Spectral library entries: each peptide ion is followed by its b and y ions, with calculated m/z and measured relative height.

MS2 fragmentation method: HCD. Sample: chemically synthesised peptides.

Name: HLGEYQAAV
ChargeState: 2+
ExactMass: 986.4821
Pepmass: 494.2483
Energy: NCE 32
ions:
- [118.086, 52, "y1"]
- [189.123, 44, "y2"]
- [251.150, 29, "b2"]
- [260.160, 3, "y3"]
- [300.642, 9, "b5^2"]
- [308.172, 3, "b3"]
- [364.672, 34, "b6^2"]
- [400.190, 10, "b7^2"]
- [437.214, 66, "b4"]
- [600.278, 82, "b5"]
- [728.336, 100, "b6"]
- [799.373, 78, "b7"]
- [870.410, 19, "b8"]

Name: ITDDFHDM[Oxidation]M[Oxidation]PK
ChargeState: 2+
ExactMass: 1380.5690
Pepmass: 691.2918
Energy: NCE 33
ions:
- [147.113, 17, "y1"]
- [215.139, 65, "b2"]
- [244.166, 100, "y2"]
- [330.166, 8, "b3"]
- [391.201, 16, "y3"]
- [395.665, 33, "y6^2"]
- [445.193, 35, "b4"]
- [469.199, 38, "y7^2"]
- [526.712, 22, "y8^2"]
- [538.236, 36, "y4"]
- [584.226, 25, "y9^2"]
- [592.261, 10, "b5"]
- [634.750, 79, "y10^2"]
- [653.263, 56, "y5"]
- [729.320, 17, "b6"]
- [790.322, 65, "y6"]
- [844.347, 25, "b7"]
- [937.391, 22, "y7"]
- [991.383, 14, "b8"]
- [1052.418, 17, "y8"]
- [1138.418, 8, "b9"]
- [1167.445, 24, "y9"]
- [1268.492, 16, "y10"]

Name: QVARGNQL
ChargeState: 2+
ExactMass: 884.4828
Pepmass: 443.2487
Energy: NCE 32
ions:
- [132.102, 26, "y1"]
- [228.134, 3, "b2"]
- [260.160, 4, "y2"]
- [313.672, 7, "b6^2"]
- [377.701, 33, "b7^2"]
- [512.294, 10, "b5"]
- [587.326, 12, "y5"]
- [626.337, 39, "b6"]
- [658.363, 100, "y6"]
- [754.395, 14, "b7"]
- [757.432, 26, "y7"]

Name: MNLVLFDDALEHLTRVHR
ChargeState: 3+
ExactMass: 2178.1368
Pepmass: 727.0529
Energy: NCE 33
ions:
- [175.119, 13, "y1"]
- [246.091, 55, "b2"]
- [312.178, 2, "y2"]
- [359.175, 35, "b3"]
- [411.246, 2, "y3"]
- [458.243, 5, "b4"]
- [459.773, 6, "y7^2"]
- [580.836, 1, "y9^2"]
- [616.355, 24, "y10^2"]
- [673.868, 23, "y11^2"]
- [731.381, 16, "y12^2"]
- [804.916, 48, "y13^2"]
- [861.458, 100, "y14^2"]
- [910.992, 48, "y15^2"]
- [918.538, 2, "y7"]
- [967.534, 23, "y16^2"]
- [1024.555, 8, "y17^2"]

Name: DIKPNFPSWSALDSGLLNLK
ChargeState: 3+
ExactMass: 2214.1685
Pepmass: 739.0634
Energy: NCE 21
ions:
- [147.113, 9, "y1"]
- [229.118, 9, "b2"]
- [260.197, 11, "y2"]
- [357.213, 9, "b3"]
- [372.734, 1, "y7^2"]
- [374.240, 28, "y3"]
- [406.719, 3, "b7^2"]
- [450.235, 2, "b8^2"]
- [486.790, 11, "y9^2"]
- [487.324, 14, "y4"]
- [522.308, 5, "y10^2"]
- [543.274, 8, "b9^2"]
- [565.824, 7, "y11^2"]
- [568.309, 2, "b5"]
- [586.790, 14, "b10^2"]
- [600.408, 8, "y5"]
- [622.309, 25, "b11^2"]
- [657.429, 34, "y6"]
- [658.864, 7, "y12^2"]
- [678.851, 19, "b12^2"]
- [715.377, 30, "b6"]
- [736.364, 13, "b13^2"]
- [744.461, 41, "y7"]
- [750.906, 17, "y14^2"]
- [779.880, 13, "b14^2"]
- [808.391, 5, "b15^2"]
- [812.430, 2, "b7"]
- [824.441, 2, "y15^2"]
- [859.488, 100, "y8"]
- [864.933, 9, "b16^2"]
- [881.462, 6, "y16^2"]
- [899.462, 13, "b8"]
- [921.475, 9, "b17^2"]
- [929.989, 11, "y17^2"]
- [972.572, 53, "y9"]
- [978.497, 4, "b18^2"]
- [994.036, 8, "y18^2"]
- [1035.039, 5, "b19^2"]
- [1043.609, 21, "y10"]
- [1085.542, 9, "b9"]
- [1130.642, 18, "y11"]
- [1172.573, 5, "b10"]
- [1243.611, 17, "b11"]
- [1316.721, 2, "y12"]
- [1356.695, 2, "b12"]

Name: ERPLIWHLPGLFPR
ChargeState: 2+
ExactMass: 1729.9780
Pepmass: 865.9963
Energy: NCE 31
ions:
- [175.119, 16, "y1"]
- [272.172, 20, "y2"]
- [286.151, 77, "b2"]
- [466.759, 8, "b7^2"]
- [496.288, 6, "b4"]
- [523.301, 9, "b8^2"]
- [609.372, 8, "b5"]
- [656.880, 11, "b11^2"]
- [686.398, 35, "y6"]
- [723.424, 26, "y12^2"]
- [730.414, 12, "b12^2"]
- [795.451, 6, "b6"]
- [799.482, 17, "y7"]
- [801.475, 100, "y13^2"]
- [932.510, 9, "b7"]
- [936.541, 23, "y8"]
- [1045.594, 23, "b8"]
- [1122.621, 30, "y9"]
- [1312.752, 10, "b11"]
- [1445.842, 80, "y12"]
- [1459.821, 15, "b12"]

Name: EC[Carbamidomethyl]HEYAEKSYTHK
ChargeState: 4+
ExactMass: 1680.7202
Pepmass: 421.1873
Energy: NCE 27
ions:
- [142.589, 5, "y2^2"]
- [147.113, 24, "y1"]
- [284.172, 27, "y2"]
- [318.161, 12, "y5^2"]
- [321.835, 9, "y8^3"]
- [376.189, 9, "y9^3"]
- [382.208, 27, "y6^2"]
- [385.219, 38, "y3"]
- [427.139, 8, "b3"]
- [446.730, 44, "y7^2"]
- [464.890, 23, "y11^3"]
- [482.248, 100, "y8^2"]
- [512.546, 44, "b12^3"]
- [518.233, 26, "y12^3"]
- [548.283, 20, "y4"]
- [563.780, 14, "y9^2"]
- [635.315, 59, "y5"]
- [763.410, 14, "y6"]
- [892.452, 6, "y7"]